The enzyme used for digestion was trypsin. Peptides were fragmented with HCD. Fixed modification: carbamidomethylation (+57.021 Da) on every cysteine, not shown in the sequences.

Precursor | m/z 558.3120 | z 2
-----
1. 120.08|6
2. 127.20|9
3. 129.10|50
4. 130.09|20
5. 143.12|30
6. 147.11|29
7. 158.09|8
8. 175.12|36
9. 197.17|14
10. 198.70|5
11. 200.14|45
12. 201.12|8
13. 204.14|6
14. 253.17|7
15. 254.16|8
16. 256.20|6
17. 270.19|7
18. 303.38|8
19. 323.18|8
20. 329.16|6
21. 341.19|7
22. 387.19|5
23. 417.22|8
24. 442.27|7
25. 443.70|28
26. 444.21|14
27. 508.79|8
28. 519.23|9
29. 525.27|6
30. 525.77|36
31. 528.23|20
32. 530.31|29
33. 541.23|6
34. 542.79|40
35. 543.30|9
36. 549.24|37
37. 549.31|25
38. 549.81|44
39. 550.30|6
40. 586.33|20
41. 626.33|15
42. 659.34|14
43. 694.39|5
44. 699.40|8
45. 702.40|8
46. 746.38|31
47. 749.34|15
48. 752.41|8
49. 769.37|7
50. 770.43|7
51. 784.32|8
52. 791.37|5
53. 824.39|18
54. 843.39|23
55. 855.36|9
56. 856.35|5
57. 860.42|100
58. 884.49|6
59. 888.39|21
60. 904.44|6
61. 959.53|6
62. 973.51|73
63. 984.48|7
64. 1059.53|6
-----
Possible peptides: {"K[Methyl]LNSELANGR": "45%", "K[Methyl]LNSEIANGR": "45%"}
Mass alone cannot separate the I and L versions.
Peak annotations (top candidate): 158.09 (y1-NH3), 175.12 (y1), 256.20 (b2), 329.16 (y3-NH3), 417.22 (y4), 444.21 (internal-LNSE), 530.31 (y5), 549.31 (prec-H2O^2+), 549.81 (prec-NH3^2+), 586.33 (b5), 659.34 (y6), 699.40 (b6), 746.38 (y7), 770.43 (b7), 843.39 (y8-NH3), 860.42 (y8), 884.49 (b8), 973.51 (y9)